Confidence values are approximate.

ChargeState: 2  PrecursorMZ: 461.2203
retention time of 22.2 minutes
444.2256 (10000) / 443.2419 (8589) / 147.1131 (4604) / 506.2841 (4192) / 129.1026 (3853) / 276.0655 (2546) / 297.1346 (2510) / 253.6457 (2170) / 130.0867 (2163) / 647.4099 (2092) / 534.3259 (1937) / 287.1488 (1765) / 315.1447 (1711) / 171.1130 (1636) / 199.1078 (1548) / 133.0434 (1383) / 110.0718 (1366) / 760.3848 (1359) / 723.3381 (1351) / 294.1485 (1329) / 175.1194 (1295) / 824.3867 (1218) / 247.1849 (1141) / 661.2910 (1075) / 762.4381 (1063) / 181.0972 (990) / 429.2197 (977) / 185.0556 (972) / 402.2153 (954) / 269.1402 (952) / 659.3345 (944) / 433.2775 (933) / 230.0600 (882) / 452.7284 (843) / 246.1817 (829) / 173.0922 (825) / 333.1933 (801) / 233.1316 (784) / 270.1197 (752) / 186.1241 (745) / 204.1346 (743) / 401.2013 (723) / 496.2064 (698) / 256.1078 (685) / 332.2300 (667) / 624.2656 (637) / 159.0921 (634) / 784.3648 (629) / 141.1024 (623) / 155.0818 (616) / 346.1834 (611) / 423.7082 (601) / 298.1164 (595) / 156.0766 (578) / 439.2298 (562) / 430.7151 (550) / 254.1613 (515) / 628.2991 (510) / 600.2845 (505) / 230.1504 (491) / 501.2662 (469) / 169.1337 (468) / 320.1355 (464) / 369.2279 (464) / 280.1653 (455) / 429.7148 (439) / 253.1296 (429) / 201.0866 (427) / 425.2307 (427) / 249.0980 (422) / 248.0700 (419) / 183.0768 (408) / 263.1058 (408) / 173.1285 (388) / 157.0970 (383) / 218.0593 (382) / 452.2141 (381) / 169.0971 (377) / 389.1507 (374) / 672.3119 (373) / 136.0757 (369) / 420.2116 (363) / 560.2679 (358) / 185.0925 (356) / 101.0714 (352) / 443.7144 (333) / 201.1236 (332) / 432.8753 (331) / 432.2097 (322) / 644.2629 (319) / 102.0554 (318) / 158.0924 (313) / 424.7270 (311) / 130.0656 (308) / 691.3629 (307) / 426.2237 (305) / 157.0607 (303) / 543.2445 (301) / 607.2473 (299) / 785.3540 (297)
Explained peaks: 147.1131 (y1), 294.1485 (y2), 496.2064 (y4), 624.2656 (y5), 723.3381 (y6), 824.3867 (y7), 199.1078 (b2), 628.2991 (b6), 129.1026 (y1-H2O), 130.0867 (y1-NH3), 230.1504 (y2-CH4SO), 432.2097 (y4-CH4SO), 560.2679 (y5-CH4SO), 607.2473 (y5-NH3), 659.3345 (y6-CH4SO), 760.3848 (y7-CH4SO), 181.0972 (b2-H2O), 280.1653 (b3-H2O), 171.1130 (a2), 429.2197 (p-CH4SO++), 452.2141 (p-H2O++), 101.0714 (imm(Q))
Best match: PTVQSDM(ox)K
Match probability: 99%
Monoisotopic mass: 920.4273 Da | Precursor mass error: -1.4 ppm | Bond coverage: 6 of 7 | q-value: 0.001 | Neutral mass: 920.426 Da | Peptide ends: one end was not made by the enzyme | Residues whose order the peaks leave open: S5-D6

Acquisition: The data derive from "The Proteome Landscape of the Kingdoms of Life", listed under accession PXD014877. enzyme=trypsin. MS/MS on Q Exactive, fragmentation by HCD.